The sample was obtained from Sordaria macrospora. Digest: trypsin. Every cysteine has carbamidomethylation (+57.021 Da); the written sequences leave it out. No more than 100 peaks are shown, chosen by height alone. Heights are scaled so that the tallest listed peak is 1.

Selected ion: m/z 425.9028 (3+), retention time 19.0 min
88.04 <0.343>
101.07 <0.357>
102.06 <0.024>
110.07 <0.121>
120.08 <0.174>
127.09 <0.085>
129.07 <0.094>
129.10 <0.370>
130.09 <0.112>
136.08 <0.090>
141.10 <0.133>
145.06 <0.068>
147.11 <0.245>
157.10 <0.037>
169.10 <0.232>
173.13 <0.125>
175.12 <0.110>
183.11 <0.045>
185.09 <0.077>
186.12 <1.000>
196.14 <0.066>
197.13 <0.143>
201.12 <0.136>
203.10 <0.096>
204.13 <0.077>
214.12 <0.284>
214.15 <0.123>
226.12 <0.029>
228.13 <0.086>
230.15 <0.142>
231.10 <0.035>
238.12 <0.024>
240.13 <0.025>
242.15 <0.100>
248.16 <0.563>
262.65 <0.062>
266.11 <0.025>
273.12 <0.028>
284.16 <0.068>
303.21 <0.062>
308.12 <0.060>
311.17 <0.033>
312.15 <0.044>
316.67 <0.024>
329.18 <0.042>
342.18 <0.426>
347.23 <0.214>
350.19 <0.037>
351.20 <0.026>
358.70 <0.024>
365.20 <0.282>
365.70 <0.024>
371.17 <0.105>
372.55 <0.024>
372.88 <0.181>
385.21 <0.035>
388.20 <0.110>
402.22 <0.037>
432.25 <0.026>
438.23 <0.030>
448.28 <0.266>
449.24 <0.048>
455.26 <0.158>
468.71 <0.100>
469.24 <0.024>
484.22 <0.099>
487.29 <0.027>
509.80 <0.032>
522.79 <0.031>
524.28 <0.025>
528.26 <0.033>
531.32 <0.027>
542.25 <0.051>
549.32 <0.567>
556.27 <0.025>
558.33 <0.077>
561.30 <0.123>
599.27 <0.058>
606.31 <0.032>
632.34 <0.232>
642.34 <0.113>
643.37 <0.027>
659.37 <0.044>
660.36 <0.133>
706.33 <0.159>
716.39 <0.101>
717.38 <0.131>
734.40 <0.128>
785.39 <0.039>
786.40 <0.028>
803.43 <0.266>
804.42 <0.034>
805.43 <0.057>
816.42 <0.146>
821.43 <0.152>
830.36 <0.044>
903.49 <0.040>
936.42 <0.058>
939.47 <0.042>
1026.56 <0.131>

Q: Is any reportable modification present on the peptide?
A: No, none to report.

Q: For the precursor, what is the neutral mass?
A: Neutral mass: 1274.687 Da; formula: (m/z − 1.00728) × 3.

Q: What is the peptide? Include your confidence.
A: {"NVQLSGQTTVTK": "99%"}

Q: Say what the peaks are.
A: a2 (186.12), y5 (549.32), y2 (248.16), b3 (342.18), y1-H2O (129.10), immonium Q (101.07), b2 (214.12), y8-H2O (803.43), y4 (448.28), y1 (147.11), y3 (347.23), b4 (455.26), y8 (821.43), y2-H2O (230.15), int LS (201.12), y6-NH3 (660.36), y7-NH3 (717.38), y7 (734.40), int LS-CO (173.13), int QL-CO (214.15), y1-NH3 (130.09), y7-H2O (716.39), int QL (242.15), int TT (203.10), int VQ (228.13), int TT-H2O (185.09), int SG (145.06), int LS-H2O (183.11), y6-H2O (659.37), int QLS (329.18), y8-H2O²⁺ (402.22), y8-NH3 (804.42), int QLS-H2O (311.17), y10-H2O²⁺ (522.79), b4-NH3 (438.23), int SGQ (273.12), y5-H2O (531.32), y7-H2O²⁺ (358.70)

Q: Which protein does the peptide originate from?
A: glycine--tRNA ligase (SMACR_08842, A0A8S8ZGD1), residues 372 to 383.